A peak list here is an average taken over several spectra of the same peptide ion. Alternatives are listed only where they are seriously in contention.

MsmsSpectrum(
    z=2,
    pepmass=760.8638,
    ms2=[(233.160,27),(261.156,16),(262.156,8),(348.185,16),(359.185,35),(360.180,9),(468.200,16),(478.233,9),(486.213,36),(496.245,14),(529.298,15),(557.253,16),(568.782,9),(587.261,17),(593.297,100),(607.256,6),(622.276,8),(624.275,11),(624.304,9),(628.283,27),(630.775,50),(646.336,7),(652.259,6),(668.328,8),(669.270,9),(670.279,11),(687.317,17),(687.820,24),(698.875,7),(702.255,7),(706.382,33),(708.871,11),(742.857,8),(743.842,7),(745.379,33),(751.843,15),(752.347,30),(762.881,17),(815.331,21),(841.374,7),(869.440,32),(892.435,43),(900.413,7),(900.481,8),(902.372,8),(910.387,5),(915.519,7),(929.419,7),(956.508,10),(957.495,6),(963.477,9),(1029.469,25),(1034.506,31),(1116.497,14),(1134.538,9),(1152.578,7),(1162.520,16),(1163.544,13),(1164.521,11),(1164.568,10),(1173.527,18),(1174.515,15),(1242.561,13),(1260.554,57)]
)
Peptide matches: {"FLSGSC(cam)YLPHPDK": "secure"}
Molecular formula: C69H101N17O20S; Theoretical neutral mass: 1519.7129 Da; Residues whose order the peaks leave open: P11-K13
Marked peaks:
593.297,y5
1260.554,y11
630.775,y11 2+
359.185,y3
706.382,y6
869.440,y7
752.347,precursor-NH3 2+
233.160,a2
1029.469,y8
687.820,y12 2+ isotope
815.331,b7
1173.527,y10
687.317,y12 2+
587.261,y10 2+
348.185,b3
1162.520,b10
261.156,b2
1174.515,y10 isotope
751.843,precursor-H2O 2+
496.245,y4
1116.497,y9
1242.561,y11-H2O
624.275,a6
478.233,y4-H2O
1134.538,a10
622.276,y11-NH3 2+
652.259,b6
910.387,b8-H2O

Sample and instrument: The sample originates from Zea mays. The experiment used CID for fragmentation.